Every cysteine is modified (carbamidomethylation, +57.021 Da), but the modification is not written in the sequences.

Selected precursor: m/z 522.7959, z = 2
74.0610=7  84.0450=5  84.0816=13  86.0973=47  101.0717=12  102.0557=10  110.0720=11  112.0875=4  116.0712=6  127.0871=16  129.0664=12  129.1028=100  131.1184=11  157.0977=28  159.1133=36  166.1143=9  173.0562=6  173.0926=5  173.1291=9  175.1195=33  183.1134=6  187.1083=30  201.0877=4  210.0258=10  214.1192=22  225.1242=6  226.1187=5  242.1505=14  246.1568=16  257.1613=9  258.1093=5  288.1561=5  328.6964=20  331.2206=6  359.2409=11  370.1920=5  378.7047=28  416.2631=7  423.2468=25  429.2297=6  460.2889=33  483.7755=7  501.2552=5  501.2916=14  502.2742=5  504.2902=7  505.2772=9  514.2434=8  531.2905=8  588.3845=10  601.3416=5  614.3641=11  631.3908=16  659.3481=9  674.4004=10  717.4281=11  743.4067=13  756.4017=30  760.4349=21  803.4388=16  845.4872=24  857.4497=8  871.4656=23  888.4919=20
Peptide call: GVGAEK(carb)TIAR
Confidence: 90%
Other possibilities: none
Modifications: carbamylation on K6; Elemental formula: C43H77N15O15; Precursor mass error: +4.7 ppm; Bonds covered: 8 of 9; Organism: Candidatus Nitrospira; Stretches of unproven order: G1-V2
Annotation: 175.1195: y1 | 246.1568: y2 | 359.2409: y3 | 460.2889: y4 | 631.3908: y5 | 760.4349: y6 | 888.4919: y8 | 157.0977: b2 | 214.1192: b3 | 614.3641: y5-17 | 743.4067: y6-17 | 871.4656: y8-17 | 129.1028: a2 | 101.0717: internal GA-28 | 129.0664: internal GA | 173.0926: internal AE-28 | 201.0877: internal AE | 258.1093: internal GAE | 74.0610: immonium T | 84.0450: immonium E-18 | 86.0973: immonium L/I | 102.0557: immonium E | 112.0875: immonium R-17

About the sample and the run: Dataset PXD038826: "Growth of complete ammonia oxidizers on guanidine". The sample was prepared from Candidatus Nitrospira inopinata. The digest was prepared with trypsin. Recorded with HCD fragmentation (instrument: Q Exactive HF).